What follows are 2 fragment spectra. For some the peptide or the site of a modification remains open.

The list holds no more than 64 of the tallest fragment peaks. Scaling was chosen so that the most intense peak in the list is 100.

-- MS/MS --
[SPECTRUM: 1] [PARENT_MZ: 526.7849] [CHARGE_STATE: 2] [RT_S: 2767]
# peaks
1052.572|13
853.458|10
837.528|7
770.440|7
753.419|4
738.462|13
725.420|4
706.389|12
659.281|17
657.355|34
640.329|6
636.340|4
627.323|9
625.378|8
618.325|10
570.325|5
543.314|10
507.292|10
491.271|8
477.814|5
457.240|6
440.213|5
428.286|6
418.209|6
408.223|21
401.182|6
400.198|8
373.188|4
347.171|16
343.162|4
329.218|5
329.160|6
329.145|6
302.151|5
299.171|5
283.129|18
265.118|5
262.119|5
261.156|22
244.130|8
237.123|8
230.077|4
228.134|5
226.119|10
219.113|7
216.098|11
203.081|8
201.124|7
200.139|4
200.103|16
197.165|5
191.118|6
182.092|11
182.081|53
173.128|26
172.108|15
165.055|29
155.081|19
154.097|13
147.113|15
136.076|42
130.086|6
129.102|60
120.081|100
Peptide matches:
1. SLKVDNLTY: 99%
Matched intensity: 29%
Precursor neutral mass: 1051.555 Da
Peak identities: imm Y at 136.076 | a2 at 173.128 | y1 at 182.081 | b2 at 201.124 | y2-H2O at 265.118 | y2 at 283.129 | internal VDN at 329.145 | b3 at 329.218 | internal DNL at 343.162 | y7-NH3++ at 418.209 | b4 at 428.286 | internal KVDN at 457.240 | b5 at 543.314 | b6-NH3 at 640.329 | b6 at 657.355 | b7-NH3 at 753.419 | b7 at 770.440
Further peaks fit a co-eluting peptide: QAFAQVFNK [z=2] - y1 at 147.113 | b2 at 200.103 | y2 at 261.156 | b3 at 347.171 | y3 at 408.223 | y4 at 507.292 | y6 at 706.389 | y7 at 853.458

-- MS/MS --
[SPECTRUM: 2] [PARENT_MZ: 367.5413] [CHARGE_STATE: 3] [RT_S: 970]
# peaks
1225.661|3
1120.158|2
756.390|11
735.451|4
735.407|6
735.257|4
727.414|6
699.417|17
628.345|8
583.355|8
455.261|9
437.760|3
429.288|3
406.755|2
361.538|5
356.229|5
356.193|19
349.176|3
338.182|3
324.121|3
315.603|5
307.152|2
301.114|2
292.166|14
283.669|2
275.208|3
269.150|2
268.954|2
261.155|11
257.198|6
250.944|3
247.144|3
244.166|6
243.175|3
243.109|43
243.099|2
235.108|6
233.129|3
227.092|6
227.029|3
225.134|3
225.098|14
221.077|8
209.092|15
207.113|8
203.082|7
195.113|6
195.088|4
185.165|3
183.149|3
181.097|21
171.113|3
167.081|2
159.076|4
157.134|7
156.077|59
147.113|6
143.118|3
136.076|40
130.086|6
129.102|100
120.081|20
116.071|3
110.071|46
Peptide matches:
1. EPYKKVISH: 50%
2. EPYKKVLSH: 50%
Precursor neutral mass: 1099.602 Da
Peak identities for the leading candidate: imm H at 110.071 | imm Y at 136.076 | y1 at 156.077 | b2-H2O at 209.092 | y2-H2O at 225.098 | y2 at 243.109 | internal KK at 257.198 | y5-NH3++ at 283.669 | internal YK at 292.166 | y3-H2O at 338.182 | y3 at 356.193 | y6++ at 356.229 | parent-H2O+++ at 361.538 | y7++ at 437.760 | y4 at 455.261 | y5 at 583.355 | b5-H2O at 628.345 | b6-H2O at 727.414

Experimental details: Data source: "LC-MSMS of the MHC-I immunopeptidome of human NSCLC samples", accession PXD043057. Organism of origin: Homo sapiens. A protease was not used on the sample before the peptides were measured. For these measurements the instrument was orbitrap.